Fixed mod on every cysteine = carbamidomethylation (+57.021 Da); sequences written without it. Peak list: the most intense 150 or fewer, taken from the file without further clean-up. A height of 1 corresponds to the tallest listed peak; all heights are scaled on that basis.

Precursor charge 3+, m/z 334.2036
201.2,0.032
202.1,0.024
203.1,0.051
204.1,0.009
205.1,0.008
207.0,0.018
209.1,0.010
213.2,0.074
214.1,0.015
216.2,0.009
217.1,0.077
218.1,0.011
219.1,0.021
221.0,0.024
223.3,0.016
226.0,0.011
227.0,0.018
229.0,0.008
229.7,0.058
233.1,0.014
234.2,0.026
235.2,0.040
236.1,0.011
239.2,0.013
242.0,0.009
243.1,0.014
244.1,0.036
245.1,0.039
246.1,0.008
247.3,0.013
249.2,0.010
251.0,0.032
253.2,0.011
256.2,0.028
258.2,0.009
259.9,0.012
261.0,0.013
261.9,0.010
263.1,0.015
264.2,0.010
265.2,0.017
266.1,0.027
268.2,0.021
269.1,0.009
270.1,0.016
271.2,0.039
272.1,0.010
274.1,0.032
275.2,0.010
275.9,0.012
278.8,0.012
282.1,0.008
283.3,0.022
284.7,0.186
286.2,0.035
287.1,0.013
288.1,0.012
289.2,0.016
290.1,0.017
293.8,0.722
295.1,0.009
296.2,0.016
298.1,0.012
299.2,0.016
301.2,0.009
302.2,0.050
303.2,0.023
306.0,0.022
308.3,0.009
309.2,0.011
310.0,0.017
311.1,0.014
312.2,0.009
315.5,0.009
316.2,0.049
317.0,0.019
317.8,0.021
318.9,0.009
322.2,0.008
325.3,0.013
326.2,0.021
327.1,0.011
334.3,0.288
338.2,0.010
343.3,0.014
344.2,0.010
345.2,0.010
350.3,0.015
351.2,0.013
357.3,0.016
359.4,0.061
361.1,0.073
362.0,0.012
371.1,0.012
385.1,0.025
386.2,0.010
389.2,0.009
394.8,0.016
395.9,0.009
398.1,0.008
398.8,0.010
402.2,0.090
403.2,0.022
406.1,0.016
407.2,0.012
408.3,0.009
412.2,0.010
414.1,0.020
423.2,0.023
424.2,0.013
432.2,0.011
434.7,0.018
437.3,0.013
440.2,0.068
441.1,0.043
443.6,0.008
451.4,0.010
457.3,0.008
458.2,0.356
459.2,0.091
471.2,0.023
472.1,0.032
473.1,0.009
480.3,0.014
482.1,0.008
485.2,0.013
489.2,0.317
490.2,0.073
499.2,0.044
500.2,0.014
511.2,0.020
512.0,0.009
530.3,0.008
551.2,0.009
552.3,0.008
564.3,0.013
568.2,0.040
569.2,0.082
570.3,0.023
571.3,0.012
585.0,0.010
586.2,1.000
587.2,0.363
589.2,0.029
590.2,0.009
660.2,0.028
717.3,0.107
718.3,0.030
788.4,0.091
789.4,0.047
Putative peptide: VIAMPSVRK (99%)
Molecular formula: C44H81N13O11S
Monoisotopic mass: 999.5899 Da
Matched intensity: 51%
Bond coverage: 5 of 8
Source protein: Dihydrolipoyllysine-residue acetyltransferase component of pyruvate dehydrogenase complex (pdhC, P21883)
Position in protein: 140-148
Assigned peaks: 213.2 is b2; 245.1 is y4++; 266.1 is b3-H2O; 284.7 is y5-H2O++; 293.8 is y5++; 402.2 is y3; 403.2 is y3 isotope; 489.2 is y4; 490.2 is y4 isotope; 569.2 is y5-NH3; 570.3 is y5-NH3 isotope; 586.2 is y5; 587.2 is y5 isotope; 717.3 is y6; 718.3 is y6 isotope; 788.4 is y7; 789.4 is y7 isotope

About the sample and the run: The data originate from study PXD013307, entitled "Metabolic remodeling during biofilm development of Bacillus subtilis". Sample organism: Bacillus subtilis subsp. subtilis NCIB 3610 = ATCC 6051 = DSM 10. Sample conditions: strain: NCIB 3610; material: pellicle biofilm cells; time: 32 h. The protease here was trypsin. Tandem mass spectra were obtained by HCD. Low-resolution MS/MS; allow 0.5 m/z on fragment masses.